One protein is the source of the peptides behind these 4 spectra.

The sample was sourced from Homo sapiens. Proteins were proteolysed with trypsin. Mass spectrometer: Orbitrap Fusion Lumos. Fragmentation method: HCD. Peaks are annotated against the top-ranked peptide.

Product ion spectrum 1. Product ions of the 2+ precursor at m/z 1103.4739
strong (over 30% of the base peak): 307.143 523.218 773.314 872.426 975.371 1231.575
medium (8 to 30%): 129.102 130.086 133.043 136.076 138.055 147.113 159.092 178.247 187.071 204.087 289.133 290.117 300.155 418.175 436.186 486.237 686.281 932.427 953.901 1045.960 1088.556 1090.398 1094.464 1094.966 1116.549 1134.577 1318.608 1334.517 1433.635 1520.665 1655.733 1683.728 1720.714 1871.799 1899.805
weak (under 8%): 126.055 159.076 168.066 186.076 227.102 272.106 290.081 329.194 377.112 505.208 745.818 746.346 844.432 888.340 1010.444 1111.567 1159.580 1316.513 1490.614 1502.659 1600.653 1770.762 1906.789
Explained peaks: [(129.102, "y1-H2O+"), (130.086, "y1-NH3+"), (133.043, "imm. C(cam)"), (136.076, "imm. Y"), (147.113, "y1+"), (159.076, "a2+"), (159.092, "imm. W"), (187.071, "b2+"), (289.133, "y2-H2O+"), (290.081, "internal EC(+57.02)"), (290.117, "y2-NH3+"), (300.155, "b3+"), (307.143, "y2+"), (377.112, "internal SEC(+57.02)"), (418.175, "y3-H2O+"), (436.186, "y3+"), (486.237, "b4+"), (505.208, "y4-H2O+"), (523.218, "y4+"), (686.281, "y5+"), (745.818, "y12++"), (773.314, "y6+"), (844.432, "a7+"), (872.426, "b7+"), (888.340, "y7+"), (953.901, "y15++"), (975.371, "y8+"), (1010.444, "y16++"), (1045.960, "y17++"), (1088.556, "a9+"), (1090.398, "y9+"), (1094.464, "precursor-H2O++"), (1094.966, "precursor-NH3++"), (1116.549, "b9+"), (1231.575, "b10+"), (1316.513, "y11-H2O+"), (1318.608, "b11+"), (1334.517, "y11+"), (1433.635, "b12+"), (1490.614, "y12+"), (1502.659, "b13-H2O+"), (1520.665, "b13+"), (1655.733, "a14+"), (1683.728, "b14+"), (1720.714, "y14+"), (1770.762, "b15+"), (1871.799, "a16+"), (1899.805, "b16+"), (1906.789, "y15+")]
Ranking:
  DAIWTERPFN(+0.98)SDSYSEC(+57.02)K, almost certain

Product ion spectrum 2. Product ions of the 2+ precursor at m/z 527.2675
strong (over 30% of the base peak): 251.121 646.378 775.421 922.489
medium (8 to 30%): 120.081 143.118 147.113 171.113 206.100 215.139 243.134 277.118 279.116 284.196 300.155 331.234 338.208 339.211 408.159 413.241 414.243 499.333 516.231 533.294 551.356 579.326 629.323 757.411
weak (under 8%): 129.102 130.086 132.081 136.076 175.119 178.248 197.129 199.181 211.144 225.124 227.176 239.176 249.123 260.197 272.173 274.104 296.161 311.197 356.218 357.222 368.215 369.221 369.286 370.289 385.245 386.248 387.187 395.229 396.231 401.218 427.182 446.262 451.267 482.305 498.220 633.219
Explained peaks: [(120.081, "imm. F"), (129.102, "y1-H2O+"), (130.086, "y1-NH3+"), (147.113, "y1+"), (215.139, "internal EI-CO"), (225.124, "internal EI-H2O"), (243.134, "internal EI"), (249.123, "internal FE-CO"), (251.121, "a2+"), (260.197, "y2+"), (274.104, "internal SDA"), (277.118, "internal FE"), (279.116, "b2+"), (300.155, "internal DAL"), (331.234, "y3+"), (387.187, "internal ISDA"), (408.159, "b3+"), (446.262, "y4+"), (533.294, "y5+"), (646.378, "y6+"), (757.411, "y7-H2O+"), (775.421, "y7+"), (922.489, "y8+")]
Ranking:
  MFEISDALK, almost certain

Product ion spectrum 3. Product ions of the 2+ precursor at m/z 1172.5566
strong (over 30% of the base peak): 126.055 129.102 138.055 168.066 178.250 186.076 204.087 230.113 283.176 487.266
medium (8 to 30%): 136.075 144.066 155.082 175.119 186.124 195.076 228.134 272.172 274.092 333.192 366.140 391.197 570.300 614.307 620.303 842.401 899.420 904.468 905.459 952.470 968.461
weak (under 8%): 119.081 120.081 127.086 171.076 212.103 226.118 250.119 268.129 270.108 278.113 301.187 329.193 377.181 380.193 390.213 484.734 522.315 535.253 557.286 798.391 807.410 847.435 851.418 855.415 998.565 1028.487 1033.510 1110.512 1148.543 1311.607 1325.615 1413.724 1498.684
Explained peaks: [(136.075, "imm. Y"), (212.103, "b2-H2O+"), (230.113, "b2+"), (283.176, "internal PGK"), (333.192, "y2+"), (377.181, "internal NYV"), (390.213, "y3+"), (391.197, "internal INY"), (487.266, "y4+"), (620.303, "b5+"), (847.435, "b7+"), (1033.510, "b8+"), (1148.543, "y10+"), (1311.607, "y11+"), (1325.615, "b10+")]
Ranking:
  TQINYVQWYEC(+57.02)GTTIPGKW, almost certain

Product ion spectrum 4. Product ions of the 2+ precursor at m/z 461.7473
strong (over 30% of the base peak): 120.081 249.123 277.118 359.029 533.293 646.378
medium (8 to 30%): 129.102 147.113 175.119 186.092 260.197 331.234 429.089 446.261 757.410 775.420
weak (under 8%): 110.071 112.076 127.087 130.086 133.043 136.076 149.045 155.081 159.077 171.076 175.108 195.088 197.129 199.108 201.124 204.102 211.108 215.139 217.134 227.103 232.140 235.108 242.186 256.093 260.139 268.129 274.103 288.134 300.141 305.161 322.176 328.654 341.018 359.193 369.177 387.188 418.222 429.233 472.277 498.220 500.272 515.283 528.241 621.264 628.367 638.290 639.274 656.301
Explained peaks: [(120.081, "imm. F"), (129.102, "y1-H2O+"), (130.086, "y1-NH3+"), (147.113, "y1+"), (201.124, "internal IS"), (242.186, "y2-H2O+"), (249.123, "a2+"), (256.093, "internal SDA-H2O"), (260.197, "y2+"), (274.103, "internal SDA"), (277.118, "b2+"), (331.234, "y3+"), (387.188, "internal ISDA"), (429.233, "y4-NH3+"), (446.261, "y4+"), (515.283, "y5-H2O+"), (533.293, "y5+"), (628.367, "y6-H2O+"), (646.378, "y6+"), (757.410, "y7-H2O+"), (775.420, "y7+")]
Ranking:
  FEISDALK, almost certain

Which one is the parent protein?
Target of Nesh-SH3 (ABI3BP, Q7Z7G0).

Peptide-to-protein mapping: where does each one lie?
MFEISDALK (292-300), FEISDALK (293-300), DAIWTERPFNSDSYSECK (939-956), TQINYVQWYECGTTIPGKW (1050-1068).

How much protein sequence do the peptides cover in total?
4% of the protein: 46 of 1068 residues.